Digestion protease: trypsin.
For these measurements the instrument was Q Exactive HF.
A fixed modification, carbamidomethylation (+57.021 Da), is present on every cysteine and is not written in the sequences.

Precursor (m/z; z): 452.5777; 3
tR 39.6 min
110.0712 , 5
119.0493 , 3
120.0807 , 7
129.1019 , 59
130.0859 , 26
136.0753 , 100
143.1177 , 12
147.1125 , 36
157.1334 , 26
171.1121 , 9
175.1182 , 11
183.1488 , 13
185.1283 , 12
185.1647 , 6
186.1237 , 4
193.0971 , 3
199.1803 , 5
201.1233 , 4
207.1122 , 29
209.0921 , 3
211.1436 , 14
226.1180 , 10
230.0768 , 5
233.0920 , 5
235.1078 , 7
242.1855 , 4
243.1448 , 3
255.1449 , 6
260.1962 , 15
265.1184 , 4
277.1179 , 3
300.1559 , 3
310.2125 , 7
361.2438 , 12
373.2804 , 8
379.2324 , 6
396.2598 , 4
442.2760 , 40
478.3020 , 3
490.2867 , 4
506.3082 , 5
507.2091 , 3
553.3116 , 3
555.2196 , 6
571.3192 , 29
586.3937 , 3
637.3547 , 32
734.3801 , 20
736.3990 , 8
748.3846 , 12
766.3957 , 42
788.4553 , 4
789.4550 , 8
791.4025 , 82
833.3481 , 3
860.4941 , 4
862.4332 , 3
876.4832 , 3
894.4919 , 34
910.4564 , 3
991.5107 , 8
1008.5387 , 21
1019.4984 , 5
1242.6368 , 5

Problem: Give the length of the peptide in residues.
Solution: A total of 11 residues.

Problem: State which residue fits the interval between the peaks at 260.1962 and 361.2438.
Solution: They sit 101.0476 apart, and that matches threonine (T) (residue mass 101.0477).

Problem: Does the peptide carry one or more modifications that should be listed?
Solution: Nope.

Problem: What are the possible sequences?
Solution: {"IAYNKEFETLK": "confident"}

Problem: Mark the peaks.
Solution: 147.1125 y1, 260.1962 y2, 361.2438 y3, 490.2867 y4, 637.3547 y5, 766.3957 y6, 894.4919 y7, 1008.5387 y8, 1242.6368 y10, 185.1283 b2, 129.1019 y1-H2O, 130.0859 y1-NH3, 242.1855 y2-H2O, 748.3846 y6-H2O, 876.4832 y7-H2O, 991.5107 y8-NH3, 157.1334 a2, 207.1122 internal-AY-CO, 235.1078 internal-AY, 243.1448 internal-NK, 277.1179 internal-EF, 507.2091 internal-EFET, 120.0807 immonium F, 136.0753 immonium Y
Further peaks fit a co-eluting peptide: IGYEGLPR (2+), giving 171.1121 b2, 175.1182 y1, 442.2760 y4, 571.3192 y5, 734.3801 y6, 791.4025 y7